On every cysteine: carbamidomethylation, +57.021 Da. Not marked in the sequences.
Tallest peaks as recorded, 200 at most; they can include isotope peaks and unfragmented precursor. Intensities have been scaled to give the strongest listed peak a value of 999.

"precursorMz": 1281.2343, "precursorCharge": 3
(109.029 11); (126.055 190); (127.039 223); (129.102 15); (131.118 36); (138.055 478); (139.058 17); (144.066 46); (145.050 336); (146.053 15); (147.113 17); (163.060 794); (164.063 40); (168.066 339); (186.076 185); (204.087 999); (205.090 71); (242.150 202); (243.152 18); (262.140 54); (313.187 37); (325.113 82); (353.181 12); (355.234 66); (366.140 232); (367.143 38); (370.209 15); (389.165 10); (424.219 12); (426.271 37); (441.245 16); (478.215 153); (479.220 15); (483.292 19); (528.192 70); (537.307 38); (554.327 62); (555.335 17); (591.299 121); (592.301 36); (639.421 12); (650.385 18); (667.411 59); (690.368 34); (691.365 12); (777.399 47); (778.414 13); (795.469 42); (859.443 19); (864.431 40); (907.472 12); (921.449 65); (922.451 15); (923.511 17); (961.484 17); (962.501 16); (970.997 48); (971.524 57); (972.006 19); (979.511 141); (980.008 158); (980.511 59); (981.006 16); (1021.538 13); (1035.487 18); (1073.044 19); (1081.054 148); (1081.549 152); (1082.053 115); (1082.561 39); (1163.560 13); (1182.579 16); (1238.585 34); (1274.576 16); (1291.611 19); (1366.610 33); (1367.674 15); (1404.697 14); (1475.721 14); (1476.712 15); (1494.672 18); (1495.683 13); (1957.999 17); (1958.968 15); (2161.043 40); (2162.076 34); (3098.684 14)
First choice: LQLQALQQNGSSVLSEDK with an N-glycan of about 1882 Da, composition not settled, taking the precursor as the M+2 isotope peak
Confidence: very likely
Could also be: n/a
Peak identities: 129.102 [y1-H2O]; 138.055 [HexNAc fragment]; 139.058 [HexNAc fragment isotope]; 144.066 [HexNAc fragment]; 147.113 [y1]; 168.066 [HexNAc-2H2O]; 186.076 [HexNAc-H2O]; 204.087 [HexNAc]; 205.090 [HexNAc isotope]; 242.150 [b2]; 243.152 [b2 isotope]; 262.140 [y2]; 313.187 [int LQA]; 355.234 [b3]; 366.140 [HexHexNAc]; 367.143 [HexHexNAc isotope]; 370.209 [int QLQ]; 426.271 [int LQAL]; 441.245 [int QLQA]; 478.215 [y4]; 479.220 [y4 isotope]; 483.292 [b4]; 528.192 [Hex2HexNAc]; 537.307 [b5-NH3]; 554.327 [b5]; 555.335 [b5 isotope]; 591.299 [y5]; 592.301 [y5 isotope]; 639.421 [a6]; 650.385 [b6-NH3]; 667.411 [b6]; 690.368 [y6]; 691.365 [y6 isotope]; 777.399 [y7]; 795.469 [b7]; 864.431 [y8]; 921.449 [y9]; 922.451 [y9 isotope]; 979.511 [Y0²⁺]; 980.008 [Y0²⁺ isotope]; 980.511 [Y0²⁺ 2nd isotope]; 981.006 [Y0²⁺ 3rd isotope]; 1035.487 [y10]; 1081.054 [Y1²⁺]; 1081.549 [Y1²⁺ isotope]; 1082.053 [Y1²⁺ 2nd isotope]; 1082.561 [Y1²⁺ 3rd isotope]; 1163.560 [y11]; 1274.576 [y12-NH3]; 1291.611 [y12]; 1404.697 [y13]; 1475.721 [y14]; 1476.712 [y14 isotope]

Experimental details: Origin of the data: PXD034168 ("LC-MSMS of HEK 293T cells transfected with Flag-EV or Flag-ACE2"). Sample species: Homo sapiens. Anti-FLAG M2 immunoprecipitation from transfected HEK293T lysates, SDS-PAGE, whole-lane excision, in-gel trypsin digestion; Easy-nLC 1000 nanoLC coupled to Q Exactive, searched with Proteome Discoverer 1.4. The protein sample was treated with trypsin for digestion. Acquired on Q Exactive HF with HCD.